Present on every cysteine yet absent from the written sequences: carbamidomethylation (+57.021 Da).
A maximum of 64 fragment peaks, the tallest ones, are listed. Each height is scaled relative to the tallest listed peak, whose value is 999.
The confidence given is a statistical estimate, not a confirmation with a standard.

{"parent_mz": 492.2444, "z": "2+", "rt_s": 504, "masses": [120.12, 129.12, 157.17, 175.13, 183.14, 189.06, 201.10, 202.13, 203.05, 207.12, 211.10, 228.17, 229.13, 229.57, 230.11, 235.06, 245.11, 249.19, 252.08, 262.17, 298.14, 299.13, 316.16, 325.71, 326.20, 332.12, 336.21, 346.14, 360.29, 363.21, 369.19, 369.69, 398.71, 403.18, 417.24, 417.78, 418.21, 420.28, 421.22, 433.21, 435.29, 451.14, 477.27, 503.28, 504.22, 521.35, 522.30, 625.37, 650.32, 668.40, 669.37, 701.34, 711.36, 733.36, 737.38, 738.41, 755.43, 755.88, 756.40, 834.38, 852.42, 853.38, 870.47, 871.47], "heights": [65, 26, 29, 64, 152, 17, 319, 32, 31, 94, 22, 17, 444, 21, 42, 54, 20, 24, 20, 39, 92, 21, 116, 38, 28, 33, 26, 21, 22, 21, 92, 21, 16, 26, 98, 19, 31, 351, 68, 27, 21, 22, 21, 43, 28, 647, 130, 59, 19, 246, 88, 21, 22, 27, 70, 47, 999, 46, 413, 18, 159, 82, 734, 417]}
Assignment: IDSFTGTSR (firm)
Mods: none
Molecular formula: C41H66N12O16
Precursor error: +2.3 ppm
Bond coverage: 8 of 8
Measured neutral mass: 982.474 Da
Order not fixed by the main ion series: none
Ions assigned:
m/z 755.43: y7
m/z 870.47: y8
m/z 521.35: y5
m/z 229.13: b2
m/z 871.47: y8 13C
m/z 420.28: y4
m/z 201.10: a2
m/z 668.40: y6
m/z 852.42: y8-18
m/z 522.30: y5 13C
m/z 316.16: b3
m/z 369.19: y7-18^2+
m/z 298.14: b3-18
m/z 669.37: y6 13C
m/z 737.38: y7-18
m/z 421.22: y4 13C
m/z 120.12: F immonium
m/z 175.13: y1
m/z 503.28: y5-18
m/z 262.17: y2
m/z 157.17: y1-18
m/z 403.18: y4-17
m/z 211.10: b2-18
m/z 363.21: y3
m/z 435.29: a4
m/z 346.14: y3-17

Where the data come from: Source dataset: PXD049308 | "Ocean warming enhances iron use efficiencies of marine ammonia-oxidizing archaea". The sample originates from Nitrosopumilus maritimus SCM1. Mid-exponential cells; proteins extracted by modified bead-beating method, trypsin digested; LC-MS/MS on Dionex nanoLC coupled to Thermo Orbitrap Fusion. Recorded for this sample: strain: SCM1; material: whole cells; medium: trace metal clean medium with 1 mM ammonia. Digest: trypsin. These spectra were measured on Orbitrap Fusion. The fragment scans are low resolution (about ±0.5 m/z).